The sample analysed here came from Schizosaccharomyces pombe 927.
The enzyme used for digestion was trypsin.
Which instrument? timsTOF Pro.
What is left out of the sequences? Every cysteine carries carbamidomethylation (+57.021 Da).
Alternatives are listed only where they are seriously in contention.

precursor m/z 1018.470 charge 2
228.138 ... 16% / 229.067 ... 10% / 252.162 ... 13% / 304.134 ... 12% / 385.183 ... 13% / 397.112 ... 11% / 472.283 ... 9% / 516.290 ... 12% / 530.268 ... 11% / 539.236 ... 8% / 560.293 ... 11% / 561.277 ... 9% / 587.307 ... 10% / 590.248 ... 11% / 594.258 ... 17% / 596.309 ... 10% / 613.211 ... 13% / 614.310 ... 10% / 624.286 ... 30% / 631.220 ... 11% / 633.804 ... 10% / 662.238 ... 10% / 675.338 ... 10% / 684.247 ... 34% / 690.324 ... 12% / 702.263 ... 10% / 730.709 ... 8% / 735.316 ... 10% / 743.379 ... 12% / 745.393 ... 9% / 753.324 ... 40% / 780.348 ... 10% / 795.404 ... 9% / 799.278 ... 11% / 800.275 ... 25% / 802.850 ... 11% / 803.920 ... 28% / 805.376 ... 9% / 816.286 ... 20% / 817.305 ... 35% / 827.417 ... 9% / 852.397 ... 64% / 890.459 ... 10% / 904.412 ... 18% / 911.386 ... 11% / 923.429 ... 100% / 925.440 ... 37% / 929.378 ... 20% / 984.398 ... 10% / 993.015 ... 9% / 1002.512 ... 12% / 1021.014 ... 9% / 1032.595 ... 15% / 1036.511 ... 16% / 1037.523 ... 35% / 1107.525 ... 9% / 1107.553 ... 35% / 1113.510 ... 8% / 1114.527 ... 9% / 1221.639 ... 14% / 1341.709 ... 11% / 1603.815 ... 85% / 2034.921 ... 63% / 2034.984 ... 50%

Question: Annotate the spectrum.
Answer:
613.211,b6-H2O
624.286,y5
631.220,b6
684.247,b7-H2O
702.263,b7
735.316,y6-H2O
753.324,y6
799.278,b8-NH3
816.286,b8
852.397,y7
911.386,b9-H2O
923.429,y8
929.378,b9
1036.511,y9
1107.553,y10
1113.510,b11
1341.709,y13-CH4SO
1603.815,y15

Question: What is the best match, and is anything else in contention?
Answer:
1. DDDSPTANIAIAVEGM(ox)SWK | secure

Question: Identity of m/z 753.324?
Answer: The peak at m/z 753.324 is the ion y6, which here means the last 6 residues (EGMSWK), charge 1+.

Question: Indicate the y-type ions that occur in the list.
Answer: y5, y6, y7, y8, y9, y10 and y15.